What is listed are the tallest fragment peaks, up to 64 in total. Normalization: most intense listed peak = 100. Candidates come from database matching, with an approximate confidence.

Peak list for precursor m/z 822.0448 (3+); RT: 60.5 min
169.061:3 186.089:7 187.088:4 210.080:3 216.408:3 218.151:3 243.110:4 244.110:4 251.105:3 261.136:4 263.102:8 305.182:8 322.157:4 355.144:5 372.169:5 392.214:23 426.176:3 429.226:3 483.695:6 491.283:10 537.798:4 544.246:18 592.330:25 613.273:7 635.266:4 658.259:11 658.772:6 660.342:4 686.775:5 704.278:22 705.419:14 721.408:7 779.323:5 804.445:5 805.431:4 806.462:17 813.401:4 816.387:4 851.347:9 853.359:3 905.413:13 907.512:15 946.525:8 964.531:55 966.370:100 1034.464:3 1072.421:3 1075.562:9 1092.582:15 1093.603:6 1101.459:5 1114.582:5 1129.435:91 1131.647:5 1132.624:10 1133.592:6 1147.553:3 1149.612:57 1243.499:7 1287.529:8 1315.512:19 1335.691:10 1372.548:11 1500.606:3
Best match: YTM[Oxidation]GDAPDFDRSQWLNEKFK
Probability correct: 0.55
Precursor neutral mass: 2463.113 Da
Peak identities: y8-H2O 2+ (537.798), b12 2+ (686.775), y7-H2O (946.525), y7 (964.531), y8-NH3 (1075.562), y8 (1092.582), b10 (1129.435), b12 (1372.548), b13 (1500.606)

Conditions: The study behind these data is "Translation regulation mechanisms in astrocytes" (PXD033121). Origin (species): Mus musculus. Protease: trypsin. The fragmentation method was HCD, and the measurements were made on Q Exactive HF.